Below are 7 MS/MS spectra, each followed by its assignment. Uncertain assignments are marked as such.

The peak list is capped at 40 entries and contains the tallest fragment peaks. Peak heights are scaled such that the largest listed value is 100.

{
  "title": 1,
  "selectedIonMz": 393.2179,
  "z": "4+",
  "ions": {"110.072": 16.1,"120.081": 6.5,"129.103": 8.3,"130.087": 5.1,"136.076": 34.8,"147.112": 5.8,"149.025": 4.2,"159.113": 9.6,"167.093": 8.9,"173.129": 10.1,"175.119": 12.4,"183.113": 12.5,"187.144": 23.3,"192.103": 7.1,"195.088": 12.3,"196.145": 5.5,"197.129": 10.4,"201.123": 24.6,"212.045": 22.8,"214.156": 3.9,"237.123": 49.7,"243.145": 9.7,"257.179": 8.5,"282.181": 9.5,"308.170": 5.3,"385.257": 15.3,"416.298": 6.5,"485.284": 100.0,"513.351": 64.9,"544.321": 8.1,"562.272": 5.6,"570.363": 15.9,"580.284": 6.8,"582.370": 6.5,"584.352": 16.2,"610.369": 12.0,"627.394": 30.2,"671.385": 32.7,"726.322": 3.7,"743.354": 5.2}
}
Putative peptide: TYGHLNASVNPLRK
Probability: 90%
Theoretical neutral mass: 1568.8423 Da
Precursor mass error: +0.1 ppm
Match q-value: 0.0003
Stretches of unproven order: T1-V9, L12-R13
Peak annotations:
| m/z | ion |
|---|---|
| 110.07 | imm. H |
| 129.10 | y1-H2O |
| 130.09 | y1-NH3 |
| 136.08 | imm. Y |
| 147.11 | y1 |
| 237.12 | a2 |
| 257.18 | y4(2+) |
| 308.17 | internal GHL |
| 416.30 | y3 |
| 513.35 | y4 |
| 610.37 | y5-NH3 |
| 627.39 | y5 |

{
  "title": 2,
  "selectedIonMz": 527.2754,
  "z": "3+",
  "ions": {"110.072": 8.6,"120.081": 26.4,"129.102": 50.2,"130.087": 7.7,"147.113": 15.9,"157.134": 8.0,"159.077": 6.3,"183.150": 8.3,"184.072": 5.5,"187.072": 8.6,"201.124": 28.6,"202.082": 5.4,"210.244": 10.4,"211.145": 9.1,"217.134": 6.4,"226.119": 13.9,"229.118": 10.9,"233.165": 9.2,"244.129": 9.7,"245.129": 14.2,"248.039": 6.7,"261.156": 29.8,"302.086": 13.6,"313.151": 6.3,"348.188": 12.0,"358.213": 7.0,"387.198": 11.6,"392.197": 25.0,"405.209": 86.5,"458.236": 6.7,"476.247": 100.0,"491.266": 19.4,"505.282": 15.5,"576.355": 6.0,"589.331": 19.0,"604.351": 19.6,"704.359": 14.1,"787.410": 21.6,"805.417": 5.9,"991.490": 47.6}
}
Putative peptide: IPFFVGGSADLAGSNK
Probability: 99%
Theoretical neutral mass: 1578.8042 Da
Precursor mass error: +0.1 ppm
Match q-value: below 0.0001
Stretches of unproven order: I1-P2, G6-A9
Peak annotations:
| m/z | ion |
|---|---|
| 120.08 | imm. F |
| 129.10 | y1-H2O |
| 130.09 | y1-NH3 |
| 147.11 | y1 |
| 159.08 | internal SA |
| 183.15 | a2 |
| 184.07 | internal SN-H2O |
| 187.07 | internal AD |
| 201.12 | internal DL-CO |
| 202.08 | internal SN |
| 211.15 | b2 |
| 217.13 | internal PF-CO |
| 229.12 | internal DL |
| 244.13 | y2-NH3 |
| 245.13 | internal PF |
| 261.16 | y2 |
| 348.19 | y3 |
| 358.21 | b3 |
| 387.20 | y4-H2O |
| 392.20 | internal PFF |
| 405.21 | y4 |
| 458.24 | y5-H2O |
| 476.25 | y5 |
| 491.27 | internal PFFV |
| 505.28 | b4 |
| 576.36 | a5 |
| 589.33 | y6 |
| 604.35 | b5 |
| 704.36 | y7 |
| 787.41 | b8-H2O |
| 991.49 | b10 |

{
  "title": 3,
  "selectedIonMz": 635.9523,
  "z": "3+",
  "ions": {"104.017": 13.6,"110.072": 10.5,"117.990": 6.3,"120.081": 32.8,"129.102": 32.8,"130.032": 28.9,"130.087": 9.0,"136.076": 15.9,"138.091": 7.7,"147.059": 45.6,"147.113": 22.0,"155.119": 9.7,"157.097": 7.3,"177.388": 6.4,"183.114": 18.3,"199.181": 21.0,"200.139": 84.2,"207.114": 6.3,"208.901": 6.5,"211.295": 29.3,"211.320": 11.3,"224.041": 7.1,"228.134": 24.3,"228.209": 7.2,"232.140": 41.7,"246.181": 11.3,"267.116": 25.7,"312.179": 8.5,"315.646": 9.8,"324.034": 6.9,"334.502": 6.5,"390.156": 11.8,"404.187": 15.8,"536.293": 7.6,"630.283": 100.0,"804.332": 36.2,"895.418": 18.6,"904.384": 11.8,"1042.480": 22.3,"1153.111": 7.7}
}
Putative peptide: GVSGSC[+71.0371]NIDVVC[+71.0371]PEGDGR
Probability: 90%
Peak annotations:
| m/z | ion |
|---|---|
| 129.10 | a2 |
| 157.10 | b2 |
| 232.14 | y2 |
| 267.12 | y5(2+) |
| 315.65 | y6(2+) |
| 404.19 | y4 |
| 630.28 | y6 |
| 804.33 | y7 |
| 904.38 | b9 |

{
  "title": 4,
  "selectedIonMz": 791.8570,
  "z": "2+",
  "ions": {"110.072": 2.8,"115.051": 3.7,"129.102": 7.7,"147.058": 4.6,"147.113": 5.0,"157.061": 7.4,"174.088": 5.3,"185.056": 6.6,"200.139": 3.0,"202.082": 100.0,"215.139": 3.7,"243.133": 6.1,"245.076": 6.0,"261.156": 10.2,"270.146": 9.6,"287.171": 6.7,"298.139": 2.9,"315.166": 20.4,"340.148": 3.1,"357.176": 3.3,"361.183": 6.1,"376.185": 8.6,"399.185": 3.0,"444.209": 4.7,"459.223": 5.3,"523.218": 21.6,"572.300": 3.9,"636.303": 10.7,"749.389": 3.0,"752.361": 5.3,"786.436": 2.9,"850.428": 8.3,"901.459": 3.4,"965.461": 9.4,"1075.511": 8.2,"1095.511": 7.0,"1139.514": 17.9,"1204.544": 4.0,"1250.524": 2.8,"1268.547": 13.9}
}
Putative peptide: SNIEC[+71.0371]DTLIM[+15.9949]DNK
Probability: 90%
Peak annotations:
| m/z | ion |
|---|---|
| 129.10 | y1-H2O |
| 147.11 | y1 |
| 174.09 | a2 |
| 185.06 | b2-NH3 |
| 202.08 | b2 |
| 215.14 | internal TL |
| 243.13 | internal IE |
| 261.16 | y2 |
| 287.17 | a3 |
| 298.14 | b3-NH3 |
| 315.17 | b3 |
| 357.18 | internal NIE |
| 376.19 | y3 |
| 444.21 | b4 |
| 459.22 | y4-CH4SO |
| 523.22 | y4 |
| 636.30 | y5 |
| 749.39 | y6 |
| 786.44 | y7-CH4SO |
| 850.43 | y7 |
| 901.46 | y8-CH4SO |
| 965.46 | y8 |
| 1075.51 | y9-CH4SO |
| 1139.51 | y9 |
| 1204.54 | y10-CH4SO |
| 1268.55 | y10 |

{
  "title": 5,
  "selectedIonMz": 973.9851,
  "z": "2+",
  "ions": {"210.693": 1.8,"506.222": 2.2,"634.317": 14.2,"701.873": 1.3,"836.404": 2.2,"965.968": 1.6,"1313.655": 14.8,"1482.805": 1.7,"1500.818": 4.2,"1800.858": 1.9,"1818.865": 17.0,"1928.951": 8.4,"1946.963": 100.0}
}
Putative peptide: LQC[+71.0371]EGLRVEVDSRDEK
Probability: 90%
Peak annotations:
| m/z | ion |
|---|---|
| 634.32 | y5 |
| 701.87 | y12(2+) |
| 836.40 | b14(2+) |
| 1313.66 | b11 |
| 1800.86 | b15 |
| 1946.96 | precursor |

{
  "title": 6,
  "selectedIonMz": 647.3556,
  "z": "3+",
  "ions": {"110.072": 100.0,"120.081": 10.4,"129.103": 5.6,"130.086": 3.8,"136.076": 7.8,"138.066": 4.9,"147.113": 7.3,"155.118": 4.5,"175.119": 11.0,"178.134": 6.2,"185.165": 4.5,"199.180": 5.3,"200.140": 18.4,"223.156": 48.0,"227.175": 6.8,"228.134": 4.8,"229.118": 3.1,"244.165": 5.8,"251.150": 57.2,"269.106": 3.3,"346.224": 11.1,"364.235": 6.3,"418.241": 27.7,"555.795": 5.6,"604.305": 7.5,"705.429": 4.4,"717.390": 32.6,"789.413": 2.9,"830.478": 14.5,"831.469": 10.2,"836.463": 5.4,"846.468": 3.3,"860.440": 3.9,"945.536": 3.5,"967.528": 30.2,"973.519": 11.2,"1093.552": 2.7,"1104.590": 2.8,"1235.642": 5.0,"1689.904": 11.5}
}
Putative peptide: HLLLLDMHHIIADGVSR
Probability: 60%
Not ruled out: HLLLIDMHHIIADGVSR, probability 40%
The sequence fits with Ile and with Leu.
Peak annotations for the first candidate:
| m/z | ion |
|---|---|
| 110.07 | imm. H |
| 175.12 | y1 |
| 199.18 | internal LL-CO |
| 223.16 | a2 |
| 227.18 | internal LL |
| 229.12 | internal LD |
| 251.15 | b2 |
| 269.11 | internal MH |
| 346.22 | b3-H2O |
| 364.24 | b3 |
| 418.24 | y4 |
| 555.80 | b9(2+) |
| 604.31 | y6 |
| 705.43 | b6 |
| 717.39 | y7 |
| 830.48 | y8 |
| 836.46 | b7 |
| 945.54 | a8 |
| 967.53 | y9 |
| 973.52 | b8 |
| 1104.59 | y10 |
| 1235.64 | y11 |
| 1689.90 | y15 |

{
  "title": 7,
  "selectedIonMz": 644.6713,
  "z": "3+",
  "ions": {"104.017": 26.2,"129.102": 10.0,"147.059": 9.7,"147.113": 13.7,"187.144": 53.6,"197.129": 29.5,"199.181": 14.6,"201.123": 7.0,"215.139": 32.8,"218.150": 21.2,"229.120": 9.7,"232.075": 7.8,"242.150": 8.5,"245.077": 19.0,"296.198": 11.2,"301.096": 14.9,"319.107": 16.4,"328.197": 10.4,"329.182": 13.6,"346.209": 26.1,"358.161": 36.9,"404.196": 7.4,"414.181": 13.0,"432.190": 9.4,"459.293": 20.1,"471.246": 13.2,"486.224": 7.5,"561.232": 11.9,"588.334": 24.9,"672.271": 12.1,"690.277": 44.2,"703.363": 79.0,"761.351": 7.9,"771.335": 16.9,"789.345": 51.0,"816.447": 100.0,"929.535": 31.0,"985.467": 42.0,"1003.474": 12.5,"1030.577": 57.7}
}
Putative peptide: C[+71.0371]GSIEEVITLIDELQAK
Probability: 90%
Peak annotations:
| m/z | ion |
|---|---|
| 129.10 | y1-H2O |
| 147.06 | a1 |
| 147.11 | y1 |
| 187.14 | internal IT-CO |
| 197.13 | internal IT-H2O |
| 201.12 | y2-NH3 |
| 215.14 | internal IT |
| 218.15 | y2 |
| 229.12 | internal EV |
| 232.08 | b2 |
| 242.15 | internal LQ |
| 245.08 | internal DE |
| 301.10 | b3-H2O |
| 319.11 | b3 |
| 328.20 | y3-H2O |
| 329.18 | y3-NH3 |
| 346.21 | y3 |
| 358.16 | internal EEV |
| 404.20 | a4 |
| 414.18 | b4-H2O |
| 432.19 | b4 |
| 459.29 | y4 |
| 471.25 | internal IEEV |
| 561.23 | b5 |
| 588.33 | y5 |
| 672.27 | b6-H2O |
| 690.28 | b6 |
| 703.36 | y6 |
| 761.35 | a7 |
| 771.34 | b7-H2O |
| 789.35 | b7 |
| 816.45 | y7 |
| 929.54 | y8 |
| 985.47 | b9-H2O |
| 1003.47 | b9 |
| 1030.58 | y9 |

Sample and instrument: Derived from Bacillus subtilis subsp. subtilis str. 168. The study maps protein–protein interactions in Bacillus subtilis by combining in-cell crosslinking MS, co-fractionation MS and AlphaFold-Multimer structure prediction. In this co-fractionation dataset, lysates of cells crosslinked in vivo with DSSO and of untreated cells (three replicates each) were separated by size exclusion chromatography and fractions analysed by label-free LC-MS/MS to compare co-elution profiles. Proteolysis: trypsin. Mass spectrometer: Q Exactive.